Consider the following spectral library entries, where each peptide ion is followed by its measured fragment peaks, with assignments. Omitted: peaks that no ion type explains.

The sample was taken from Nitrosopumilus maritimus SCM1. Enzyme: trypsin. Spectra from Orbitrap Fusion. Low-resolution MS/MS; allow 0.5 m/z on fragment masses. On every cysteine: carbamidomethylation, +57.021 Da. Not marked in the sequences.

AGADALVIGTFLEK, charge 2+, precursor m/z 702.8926
129.0 | 132 "b2"; 147.0 | 84 "y1"; 200.1 | 145 "b3"; 258.1 | 78 "y2-H2O"; 297.1 | 83 "b4-H2O"; 315.1 | 326 "b4";
358.2 | 76 "a5"; 368.2 | 80 "b5-H2O"; 371.2 | 77 "y3-H2O"; 386.2 | 352 "b5"; 389.3 | 82 "y3"; 471.2 | 212 "a6";
481.2 | 70 "b6-H2O"; 482.2 | 86 "b6-NH3"; 499.3 | 244 "b6"; 500.3 | 61 "b6 13C"; 536.3 | 85 "y4"; 570.4 | 85 "a7";
598.3 | 193 "b7"; 637.4 | 244 "y5"; 807.5 | 843 "y7"; 808.5 | 406 "y7 13C"; 906.6 | 999 "y8"; 907.6 | 382 "y8 13C";
1019.7 | 456 "y9"; 1020.7 | 360 "y9 13C"; 1090.7 | 193 "y10"; 1091.7 | 120 "y10 13C"; 1205.7 | 79 "y11"
Posterior probability: 99%

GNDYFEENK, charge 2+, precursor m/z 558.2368
120.1 | 110 "imm. F"; 129.2 | 288 "y1-H2O"; 136.1 | 249 "imm. Y"; 147.1 | 145 "y1"; 155.0 | 174 "b2-NH3"; 172.1 | 402 "b2";
244.2 | 128 "y2-NH3"; 261.2 | 319 "y2"; 270.1 | 205 "b3-NH3"; 287.1 | 350 "b3"; 372.2 | 169 "y3-H2O"; 390.2 | 188 "y3";
422.2 | 67 "a4"; 433.1 | 69 "b4-NH3"; 501.3 | 170 "y4-H2O"; 519.3 | 312 "y4"; 520.3 | 118 "y4 13C"; 666.3 | 999 "y5";
667.4 | 343 "y5 13C"; 829.4 | 388 "y6"; 830.4 | 169 "y6 13C"; 944.5 | 340 "y7"; 945.4 | 242 "y7 13C"
Posterior probability: 99%

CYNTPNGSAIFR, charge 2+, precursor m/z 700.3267
133.1 | 70 "a1"; 136.1 | 75 "imm. Y"; 175.2 | 47 "y1"; 296.1 | 437 "a2"; 322.2 | 60 "y2"; 324.1 | 190 "b2";
420.2 | 30 "b3-H2O"; 421.3 | 31 "b3-NH3"; 431.3 | 56 "y8^2+"; 435.3 | 26 "y3"; 438.2 | 225 "b3"; 439.2 | 46 "b3 13C";
506.3 | 29 "y4"; 511.3 | 25 "a4"; 521.2 | 36 "b4-H2O"; 522.2 | 50 "b4-NH3"; 539.3 | 106 "b4"; 540.3 | 36 "b4 13C";
593.4 | 33 "y5"; 650.4 | 58 "y6"; 691.4 | 56 "precursor-H2O^2+"; 764.5 | 57 "y7"; 844.5 | 48 "y8-NH3"; 861.5 | 999 "y8";
862.5 | 375 "y8 13C"; 962.5 | 181 "y9"; 963.5 | 92 "y9 13C"; 1058.6 | 54 "y10-H2O"; 1059.6 | 97 "y10-NH3"; 1076.6 | 326 "y10";
1077.6 | 163 "y10 13C"
Posterior probability: 99%

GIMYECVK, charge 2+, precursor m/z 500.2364
104.1 | 352 "imm. M"; 129.1 | 169 "y1-H2O"; 136.2 | 125 "imm. Y"; 143.2 | 999 "a2"; 147.2 | 130 "y1"; 171.1 | 234 "b2";
228.2 | 34 "y2-H2O"; 246.2 | 62 "y2"; 302.2 | 42 "b3"; 388.3 | 50 "y3-H2O"; 406.3 | 233 "y3"; 415.3 | 43 "y6^2+";
517.3 | 88 "y4-H2O"; 535.3 | 363 "y4"; 536.3 | 79 "y4 13C"; 698.4 | 741 "y5"; 699.4 | 321 "y5 13C"; 829.4 | 698 "y6";
830.4 | 397 "y6 13C"
Posterior probability: 99%